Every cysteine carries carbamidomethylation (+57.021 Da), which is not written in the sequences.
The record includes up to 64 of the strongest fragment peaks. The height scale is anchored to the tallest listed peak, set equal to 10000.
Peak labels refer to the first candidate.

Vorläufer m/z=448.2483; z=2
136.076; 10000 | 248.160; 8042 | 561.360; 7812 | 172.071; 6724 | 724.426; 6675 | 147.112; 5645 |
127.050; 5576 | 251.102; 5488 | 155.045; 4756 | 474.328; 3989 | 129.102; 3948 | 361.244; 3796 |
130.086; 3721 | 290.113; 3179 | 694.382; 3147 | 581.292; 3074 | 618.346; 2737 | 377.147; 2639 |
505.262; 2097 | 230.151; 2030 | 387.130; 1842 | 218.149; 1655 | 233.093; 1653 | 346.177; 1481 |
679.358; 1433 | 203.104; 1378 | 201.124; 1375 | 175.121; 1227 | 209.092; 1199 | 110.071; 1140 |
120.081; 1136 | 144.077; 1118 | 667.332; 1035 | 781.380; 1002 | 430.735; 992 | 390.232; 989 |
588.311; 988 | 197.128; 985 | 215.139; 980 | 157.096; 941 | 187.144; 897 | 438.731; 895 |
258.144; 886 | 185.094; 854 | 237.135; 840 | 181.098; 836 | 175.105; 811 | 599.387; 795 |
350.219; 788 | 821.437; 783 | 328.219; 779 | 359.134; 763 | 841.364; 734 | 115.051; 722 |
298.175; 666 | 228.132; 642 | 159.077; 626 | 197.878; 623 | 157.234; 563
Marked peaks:
- y1-H2O, 129.10
- y1-NH3, 130.09
- Y immonium, 136.08
- a2, 144.08
- y1, 147.11
- b2-NH3, 155.05
- b2, 172.07
- internal-IT-CO, 187.14
- internal-IT-H2O, 197.13
- internal-SL, 201.12
- internal-IT, 215.14
- y2-H2O, 230.15
- internal-YS-H2O, 233.09
- y2, 248.16
- internal-YS, 251.10
- y3, 361.24
- y4, 474.33
- y5, 561.36
- y6, 724.43
- y7-NH3, 821.44
Candidate: GNYSLITK (prob. 0.99)
Modified residues: none
Chemical formula: C40H66N10O13
Mass error: +1.1 ppm
Species: Homo sapiens
Neutral mass: 894.482 Da

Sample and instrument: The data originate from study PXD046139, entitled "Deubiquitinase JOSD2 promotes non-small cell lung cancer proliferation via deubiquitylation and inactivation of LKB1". The biological material was derived from Homo sapiens. The study asks how the deubiquitinase JOSD2 promotes non-small cell lung cancer growth, and it identifies LKB1 as a substrate whose kinase activity JOSD2 suppresses. Cleaved with trypsin. MS2 spectra: HCD, acquired on Q Exactive Plus.